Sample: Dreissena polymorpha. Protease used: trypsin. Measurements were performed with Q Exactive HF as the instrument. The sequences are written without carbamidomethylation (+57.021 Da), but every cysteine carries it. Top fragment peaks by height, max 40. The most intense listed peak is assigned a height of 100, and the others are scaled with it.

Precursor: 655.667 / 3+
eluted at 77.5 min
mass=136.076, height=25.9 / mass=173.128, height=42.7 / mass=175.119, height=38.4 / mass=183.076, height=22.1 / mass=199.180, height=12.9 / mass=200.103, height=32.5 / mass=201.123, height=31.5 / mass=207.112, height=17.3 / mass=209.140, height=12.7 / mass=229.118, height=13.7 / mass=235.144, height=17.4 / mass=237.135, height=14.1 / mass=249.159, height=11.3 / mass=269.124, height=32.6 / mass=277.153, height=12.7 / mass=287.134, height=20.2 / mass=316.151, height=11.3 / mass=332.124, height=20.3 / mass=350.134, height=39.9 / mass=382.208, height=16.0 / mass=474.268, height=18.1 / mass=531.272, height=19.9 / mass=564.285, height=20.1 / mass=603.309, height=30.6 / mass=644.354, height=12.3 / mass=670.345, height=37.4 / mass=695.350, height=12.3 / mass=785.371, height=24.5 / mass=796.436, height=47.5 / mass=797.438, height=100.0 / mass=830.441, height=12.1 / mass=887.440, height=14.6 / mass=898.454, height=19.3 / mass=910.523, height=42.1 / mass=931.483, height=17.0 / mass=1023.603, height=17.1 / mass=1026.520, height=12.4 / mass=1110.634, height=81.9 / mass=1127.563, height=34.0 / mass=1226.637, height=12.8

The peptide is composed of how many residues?
17 residues.

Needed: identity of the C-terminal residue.
Arginine, R.

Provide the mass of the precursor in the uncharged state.
1963.979 Da [(m/z − 1.00728) × 3].

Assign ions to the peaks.
175.119	y1
670.345	y6
785.371	y7
898.454	y8
1026.520	y9
1127.563	y10
564.285	y10++
1226.637	y11
695.350	y12++
350.134	b3
332.124	b3-H2O
207.112	a2
316.151	internal SDL
136.076	imm(Y)

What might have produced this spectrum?
* FSDLIYVTQIDHAVGMR, probability 99%
Further peaks fit a co-eluting peptide: HVFFINEFTNIEAVER (3+, m/z 655.67): b2 237.135, y4 474.268, b4 531.272, y5 603.309, b5 644.354, y7 830.441, b7 887.440, y8 931.483